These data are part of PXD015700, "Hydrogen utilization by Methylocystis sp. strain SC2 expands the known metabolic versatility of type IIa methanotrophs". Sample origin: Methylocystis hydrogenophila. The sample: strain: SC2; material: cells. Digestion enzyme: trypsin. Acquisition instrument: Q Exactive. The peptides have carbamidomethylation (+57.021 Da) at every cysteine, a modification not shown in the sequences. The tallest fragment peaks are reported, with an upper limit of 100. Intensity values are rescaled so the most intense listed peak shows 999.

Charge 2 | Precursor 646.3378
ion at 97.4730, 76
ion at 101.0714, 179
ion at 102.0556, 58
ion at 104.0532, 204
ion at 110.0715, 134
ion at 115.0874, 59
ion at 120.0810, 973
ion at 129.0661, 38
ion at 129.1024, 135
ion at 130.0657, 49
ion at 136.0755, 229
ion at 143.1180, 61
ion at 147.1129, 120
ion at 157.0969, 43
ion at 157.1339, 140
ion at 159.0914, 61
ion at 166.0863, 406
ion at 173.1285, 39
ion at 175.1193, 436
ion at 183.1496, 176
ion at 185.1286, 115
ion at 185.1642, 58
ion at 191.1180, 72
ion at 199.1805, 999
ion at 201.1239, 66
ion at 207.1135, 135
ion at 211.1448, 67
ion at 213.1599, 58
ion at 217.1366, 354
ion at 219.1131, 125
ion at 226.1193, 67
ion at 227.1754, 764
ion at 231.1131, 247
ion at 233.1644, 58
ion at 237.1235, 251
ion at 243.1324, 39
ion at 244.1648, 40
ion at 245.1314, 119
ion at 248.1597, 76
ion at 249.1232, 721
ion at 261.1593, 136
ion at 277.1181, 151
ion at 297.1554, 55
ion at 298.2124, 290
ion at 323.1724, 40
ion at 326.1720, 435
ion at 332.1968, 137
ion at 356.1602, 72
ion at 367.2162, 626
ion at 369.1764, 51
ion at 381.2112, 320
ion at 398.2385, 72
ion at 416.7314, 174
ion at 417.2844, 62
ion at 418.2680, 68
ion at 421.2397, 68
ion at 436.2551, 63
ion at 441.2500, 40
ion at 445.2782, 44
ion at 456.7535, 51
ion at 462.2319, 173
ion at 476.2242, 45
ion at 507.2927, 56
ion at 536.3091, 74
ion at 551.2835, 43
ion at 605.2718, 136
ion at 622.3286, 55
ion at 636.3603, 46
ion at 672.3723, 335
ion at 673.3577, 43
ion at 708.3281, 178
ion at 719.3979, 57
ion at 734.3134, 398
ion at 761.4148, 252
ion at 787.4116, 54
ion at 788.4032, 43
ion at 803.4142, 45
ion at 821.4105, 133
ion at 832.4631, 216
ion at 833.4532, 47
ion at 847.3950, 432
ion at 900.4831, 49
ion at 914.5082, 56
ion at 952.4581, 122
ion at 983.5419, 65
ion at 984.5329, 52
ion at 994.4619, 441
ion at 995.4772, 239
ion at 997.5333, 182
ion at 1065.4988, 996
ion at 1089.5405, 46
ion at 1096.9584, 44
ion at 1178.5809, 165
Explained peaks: y1 +R at 175.1193, y3 +WD at 476.2242, y4 +E at 605.2718, y5 +E at 734.3134, y6 +L at 847.3950, y7 +F at 994.4619, y8 +A at 1065.4988, y9 +L at 1178.5809, b2 +LL at 227.1754, b3 +A at 298.2124, b4 +F at 445.2782, a2 at 199.1805, a4 at 417.2844, internal-LAF at 332.1968, imm(E) at 102.0556, imm(F) at 120.0810, imm(W) at 159.0914
Top candidate: LLAFLEEWDR
Estimated confidence: near certain
Modified residues: none
Molecular formula: C61H90N14O17
Mass error: +0.2 ppm
Matched intensity: 39%
Backbone bonds with an ion: 8 of 9
Residues the ladder does not order: W8-D9